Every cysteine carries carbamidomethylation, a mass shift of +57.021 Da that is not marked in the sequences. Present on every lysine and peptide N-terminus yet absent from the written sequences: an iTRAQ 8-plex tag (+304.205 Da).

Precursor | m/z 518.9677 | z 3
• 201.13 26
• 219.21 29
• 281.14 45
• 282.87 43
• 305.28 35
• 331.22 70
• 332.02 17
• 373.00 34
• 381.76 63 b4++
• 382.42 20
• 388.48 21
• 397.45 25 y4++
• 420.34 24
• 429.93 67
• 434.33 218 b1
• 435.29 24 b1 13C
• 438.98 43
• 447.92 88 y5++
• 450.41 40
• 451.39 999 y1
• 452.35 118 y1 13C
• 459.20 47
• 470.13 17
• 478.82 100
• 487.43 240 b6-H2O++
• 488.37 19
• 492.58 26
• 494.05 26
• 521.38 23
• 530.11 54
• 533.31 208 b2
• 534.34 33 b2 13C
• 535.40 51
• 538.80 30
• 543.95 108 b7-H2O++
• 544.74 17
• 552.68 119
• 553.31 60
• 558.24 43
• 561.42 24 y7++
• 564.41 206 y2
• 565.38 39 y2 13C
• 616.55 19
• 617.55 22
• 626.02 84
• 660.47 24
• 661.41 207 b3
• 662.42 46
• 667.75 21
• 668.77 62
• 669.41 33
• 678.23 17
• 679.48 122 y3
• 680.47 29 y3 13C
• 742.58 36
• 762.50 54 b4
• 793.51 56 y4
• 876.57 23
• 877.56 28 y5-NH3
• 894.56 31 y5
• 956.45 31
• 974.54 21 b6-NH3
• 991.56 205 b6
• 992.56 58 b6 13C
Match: EVQTNDLK
Probability: 99%
Share of listed intensity explained: 67%

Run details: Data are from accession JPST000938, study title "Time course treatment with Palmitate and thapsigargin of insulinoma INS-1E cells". Species sampled: Rattus rattus. Digestion: trypsin. The fragmentation method was CID, and the measurements were made on LTQ Orbitrap Velos. Fragment m/z values are accurate only to about 0.5.